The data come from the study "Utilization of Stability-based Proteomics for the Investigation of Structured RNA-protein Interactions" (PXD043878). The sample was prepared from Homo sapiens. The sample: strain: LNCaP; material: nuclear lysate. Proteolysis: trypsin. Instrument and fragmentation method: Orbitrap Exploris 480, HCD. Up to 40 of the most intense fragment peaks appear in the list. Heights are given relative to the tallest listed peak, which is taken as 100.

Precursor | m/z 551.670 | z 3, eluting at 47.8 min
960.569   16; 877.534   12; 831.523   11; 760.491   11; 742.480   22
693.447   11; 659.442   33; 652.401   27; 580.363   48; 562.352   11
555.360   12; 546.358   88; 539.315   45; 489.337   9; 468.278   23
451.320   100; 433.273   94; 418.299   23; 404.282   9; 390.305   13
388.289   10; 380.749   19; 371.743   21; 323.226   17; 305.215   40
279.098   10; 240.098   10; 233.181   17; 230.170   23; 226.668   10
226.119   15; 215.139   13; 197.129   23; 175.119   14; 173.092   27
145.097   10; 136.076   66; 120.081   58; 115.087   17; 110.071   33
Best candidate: (tmtpro)-QLLTAEIEK(tmtpro) (confident)
Modified residues: a TMTpro tag on the N-terminus and a TMTpro tag on K9 | Theoretical neutral mass: 1652.0006 Da | Bonds covered: 8 of 8 | Protein match: KH domain-containing, RNA-binding, signal transduction-associated protein 1 (KHDRBS1, Q07666) | Organism: Homo sapiens | Neutral mass: 1651.988 Da | Termini: one end was not made by the enzyme
Identified fragments: 145.097 -> internal-TA-CO; 173.092 -> internal-TA; 197.129 -> internal-LT-H2O; 215.139 -> internal-LT; 305.215 -> whole tag; 433.273 -> b1+; 451.320 -> y1+; 546.358 -> b2+; 562.352 -> y2-H2O+; 580.363 -> y2+; 659.442 -> b3+; 693.447 -> y3+; 742.480 -> b4-H2O+; 760.491 -> b4+; 831.523 -> b5+; 960.569 -> b6+